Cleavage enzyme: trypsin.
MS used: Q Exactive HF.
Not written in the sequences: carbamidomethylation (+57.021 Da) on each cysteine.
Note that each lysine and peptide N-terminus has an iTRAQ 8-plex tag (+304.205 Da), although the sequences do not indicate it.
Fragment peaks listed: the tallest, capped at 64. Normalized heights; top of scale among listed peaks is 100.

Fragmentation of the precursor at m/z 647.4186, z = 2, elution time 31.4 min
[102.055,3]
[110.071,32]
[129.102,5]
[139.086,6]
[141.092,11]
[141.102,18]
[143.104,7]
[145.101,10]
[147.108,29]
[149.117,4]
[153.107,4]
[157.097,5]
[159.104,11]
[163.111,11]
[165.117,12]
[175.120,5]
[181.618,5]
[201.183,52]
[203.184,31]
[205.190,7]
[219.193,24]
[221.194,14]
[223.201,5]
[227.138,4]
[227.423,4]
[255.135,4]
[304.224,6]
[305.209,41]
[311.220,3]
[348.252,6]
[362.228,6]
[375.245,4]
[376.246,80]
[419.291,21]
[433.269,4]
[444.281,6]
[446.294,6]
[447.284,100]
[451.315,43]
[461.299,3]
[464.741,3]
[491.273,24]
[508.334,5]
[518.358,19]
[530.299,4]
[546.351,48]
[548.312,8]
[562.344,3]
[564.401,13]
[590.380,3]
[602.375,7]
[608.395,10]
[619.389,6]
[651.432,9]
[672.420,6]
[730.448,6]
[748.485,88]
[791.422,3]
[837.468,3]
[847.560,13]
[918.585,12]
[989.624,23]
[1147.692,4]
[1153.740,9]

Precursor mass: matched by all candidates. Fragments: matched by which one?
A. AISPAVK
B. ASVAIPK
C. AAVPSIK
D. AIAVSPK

Option C, AAVPSIK. Matched b and y ions by option: 3 for A, 4 for B, 10 for C and 3 for D.

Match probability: 99%
Ions assigned: y1 = 451.315, y2 = 564.401, y3 = 651.432, y4 = 748.485, y5 = 847.560, y6 = 918.585, b1 = 376.246, b2 = 447.284, b3 = 546.351, b5 = 730.448, a1 = 348.252, a2 = 419.291, a3 = 518.358, tag ion = 305.209